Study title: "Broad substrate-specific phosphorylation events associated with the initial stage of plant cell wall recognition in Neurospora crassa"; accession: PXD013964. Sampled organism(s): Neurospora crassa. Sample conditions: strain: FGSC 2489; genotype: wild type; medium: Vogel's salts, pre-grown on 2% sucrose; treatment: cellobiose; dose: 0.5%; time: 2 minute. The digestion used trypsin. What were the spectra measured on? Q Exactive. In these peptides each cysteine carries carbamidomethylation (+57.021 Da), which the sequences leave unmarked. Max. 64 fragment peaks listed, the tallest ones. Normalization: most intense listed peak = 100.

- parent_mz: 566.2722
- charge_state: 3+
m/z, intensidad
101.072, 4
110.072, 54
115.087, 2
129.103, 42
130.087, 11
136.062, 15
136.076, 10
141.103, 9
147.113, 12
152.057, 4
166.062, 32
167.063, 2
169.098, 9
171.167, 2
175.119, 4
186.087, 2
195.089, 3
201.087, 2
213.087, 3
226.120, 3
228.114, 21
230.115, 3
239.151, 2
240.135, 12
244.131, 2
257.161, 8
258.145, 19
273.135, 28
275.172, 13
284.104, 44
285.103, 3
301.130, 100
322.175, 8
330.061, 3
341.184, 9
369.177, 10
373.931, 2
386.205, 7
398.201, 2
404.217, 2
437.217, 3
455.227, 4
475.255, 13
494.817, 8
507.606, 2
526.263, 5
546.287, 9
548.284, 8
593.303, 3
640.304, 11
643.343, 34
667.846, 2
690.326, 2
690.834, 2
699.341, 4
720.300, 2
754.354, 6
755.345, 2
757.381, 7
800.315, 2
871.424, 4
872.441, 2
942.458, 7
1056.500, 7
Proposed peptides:
1) YHPDKNANNPAAEQK - 0.99
Chemical formula: C72H109N23O25
Protein match: DnaJ family protein (NCU07414, Q7S1F9)
Position in protein: 33-47
Species: Neurospora crassa
Fragment annotation: b2 at 301.130; immonium H at 110.072; y1-H2O at 129.103; y6 at 643.343; a2 at 273.135; y2-NH3 at 258.145; y2 at 275.172; y4 at 475.255; y1 at 147.113; internal-PAA at 240.135; internal-PDKNAN at 640.304; y1-NH3 at 130.087; b6-H2O++ at 369.177; immonium Y at 136.076; internal-PDK at 341.184; internal-PA at 169.098; internal-PA-CO at 141.103; y5 at 546.287; y2-H2O at 257.161; y6++ at 322.175; y3-H2O at 386.205; y10 at 1056.500; y7 at 757.381; y9 at 942.458; internal-PDKNA at 526.263; immonium Q at 101.072; y8 at 871.424; internal-PDKN at 455.227; internal-PD at 213.087; y3 at 404.217; internal-NA at 186.087; internal-AE at 201.087; y13-NH3++ isotope at 690.834; y13-NH3++ at 690.326; internal-DK at 244.131; b6 at 755.345